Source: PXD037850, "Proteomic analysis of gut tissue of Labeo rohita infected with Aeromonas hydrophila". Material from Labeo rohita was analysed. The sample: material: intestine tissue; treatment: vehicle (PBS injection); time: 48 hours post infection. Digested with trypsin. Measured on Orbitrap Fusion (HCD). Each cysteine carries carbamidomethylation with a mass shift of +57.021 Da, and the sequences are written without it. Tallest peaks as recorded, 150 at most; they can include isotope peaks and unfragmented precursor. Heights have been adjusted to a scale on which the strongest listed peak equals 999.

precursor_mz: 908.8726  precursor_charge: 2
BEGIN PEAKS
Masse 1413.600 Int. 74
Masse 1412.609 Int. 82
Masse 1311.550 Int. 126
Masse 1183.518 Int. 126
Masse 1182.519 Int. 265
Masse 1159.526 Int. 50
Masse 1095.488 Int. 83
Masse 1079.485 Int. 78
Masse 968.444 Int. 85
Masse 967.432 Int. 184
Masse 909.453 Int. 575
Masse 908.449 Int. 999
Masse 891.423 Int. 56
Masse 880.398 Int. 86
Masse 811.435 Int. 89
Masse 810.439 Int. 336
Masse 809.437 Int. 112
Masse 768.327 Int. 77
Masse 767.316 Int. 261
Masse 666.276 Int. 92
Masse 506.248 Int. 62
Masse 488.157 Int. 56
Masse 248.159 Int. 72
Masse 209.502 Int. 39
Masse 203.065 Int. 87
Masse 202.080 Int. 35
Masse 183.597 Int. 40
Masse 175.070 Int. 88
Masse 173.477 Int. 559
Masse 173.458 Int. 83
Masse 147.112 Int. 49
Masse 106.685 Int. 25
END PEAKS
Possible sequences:
#1 SDDSTESQSITCEETK (prob. 0.99)
Modifications: only the fixed ones
Molecular formula: C69H113N19O36S
Monoisotopic mass: 1815.7316 Da
Share of listed intensity explained: 34%
Bond coverage: 10 of 15
Protein: Membrane cofactor-like isoform X1 (ROHU_020367, A0A498N5G2)
Residues: 268-283
Taxon: Labeo rohita
Order not shown by the fragments: S1-D2, D3-S4, T5-E6, C12-E14
What each peak is:
mz,ion
147.112,y1
175.070,a2
203.065,b2
248.159,y2
488.157,b5-H2O
666.276,y5
767.316,y6
768.327,y6 iso1
880.398,y7
967.432,y8
968.444,y8 iso1
1095.488,y9
1182.519,y10
1183.518,y10 iso1
1412.609,y12